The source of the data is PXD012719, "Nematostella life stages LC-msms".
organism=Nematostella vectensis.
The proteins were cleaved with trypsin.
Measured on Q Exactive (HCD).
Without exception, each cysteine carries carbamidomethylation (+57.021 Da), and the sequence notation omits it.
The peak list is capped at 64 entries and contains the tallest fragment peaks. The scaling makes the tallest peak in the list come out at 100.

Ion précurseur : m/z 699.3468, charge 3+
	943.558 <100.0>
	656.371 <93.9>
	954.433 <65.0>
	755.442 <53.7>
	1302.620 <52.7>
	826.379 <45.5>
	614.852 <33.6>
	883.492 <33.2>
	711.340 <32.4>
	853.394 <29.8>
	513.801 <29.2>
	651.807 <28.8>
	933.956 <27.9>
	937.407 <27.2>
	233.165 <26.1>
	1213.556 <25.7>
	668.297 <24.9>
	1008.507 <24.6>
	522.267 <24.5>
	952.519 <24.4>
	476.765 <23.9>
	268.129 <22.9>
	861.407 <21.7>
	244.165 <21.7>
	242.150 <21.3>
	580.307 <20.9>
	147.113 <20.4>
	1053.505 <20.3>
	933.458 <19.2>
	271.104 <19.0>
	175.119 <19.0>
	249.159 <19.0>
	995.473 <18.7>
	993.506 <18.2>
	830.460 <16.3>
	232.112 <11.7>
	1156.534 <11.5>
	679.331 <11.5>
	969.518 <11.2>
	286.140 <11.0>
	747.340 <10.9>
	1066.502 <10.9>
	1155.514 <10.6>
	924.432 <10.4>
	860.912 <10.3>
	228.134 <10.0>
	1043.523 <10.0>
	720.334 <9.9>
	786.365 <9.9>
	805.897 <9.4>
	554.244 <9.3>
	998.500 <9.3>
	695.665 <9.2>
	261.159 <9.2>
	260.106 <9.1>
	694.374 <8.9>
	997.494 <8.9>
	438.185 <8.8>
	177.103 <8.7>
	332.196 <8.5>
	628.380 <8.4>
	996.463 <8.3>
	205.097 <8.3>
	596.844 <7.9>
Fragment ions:
- y1, 147.113
- y5, 580.307
- y6, 711.340
- y7, 826.379
- y8, 954.433
- y9, 1053.505
- y10, 1213.556
- b6, 656.371
- b7, 755.442
- b8, 883.492
- b9, 1043.523
- b9^2, 522.267
- y8-17, 937.407
- a6, 628.380
Ranking:
1. RLGLSEVQCVQDMYNGVK	0.99
Formula: C88H146N26O29S2
Theoretical neutral mass: 2095.0190 Da
Share of listed intensity explained: 35%
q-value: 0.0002
Observed mass: 2095.019 Da
Order taken from the database: R1-E6, Y14-V17